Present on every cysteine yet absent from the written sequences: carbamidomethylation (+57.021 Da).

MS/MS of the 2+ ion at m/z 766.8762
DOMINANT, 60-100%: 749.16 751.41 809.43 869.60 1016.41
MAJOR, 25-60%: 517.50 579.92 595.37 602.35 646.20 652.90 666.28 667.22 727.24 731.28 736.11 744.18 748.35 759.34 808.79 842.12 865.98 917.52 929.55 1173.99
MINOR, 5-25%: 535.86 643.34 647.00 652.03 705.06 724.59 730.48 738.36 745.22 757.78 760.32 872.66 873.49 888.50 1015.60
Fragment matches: {"517.50": "y4", "646.20": "y5", "647.00": "y5 isotope", "757.78": "precursor-H2O^2+", "759.34": "y6", "760.32": "y6 isotope", "872.66": "y7", "1016.41": "b9"}
ID: EEDADTLIEQLTR
Certainty: very likely, 90%
Monoisotopic mass: 1531.7366 Da
Error: +0.8 ppm
Share of listed intensity explained: 18%
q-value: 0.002
Source protein: 26S proteasome non-ATPase regulatory subunit 1 homolog (KP509_24G027100, A0A8T2RTB6)
Location: 581-593
Organism: Ceratopteris richardii

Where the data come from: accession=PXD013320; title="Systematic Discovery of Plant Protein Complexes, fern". The origin of the sample is Ceratopteris richardii. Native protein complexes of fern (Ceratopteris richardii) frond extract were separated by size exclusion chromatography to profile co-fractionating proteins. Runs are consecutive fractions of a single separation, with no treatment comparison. Experimental condition: run type: fraction series; material: frond extract; extract: native extract, size exclusion chromatography. The protease here was trypsin. Which instrument? Orbitrap Fusion. Fragment tolerance: 0.5 m/z.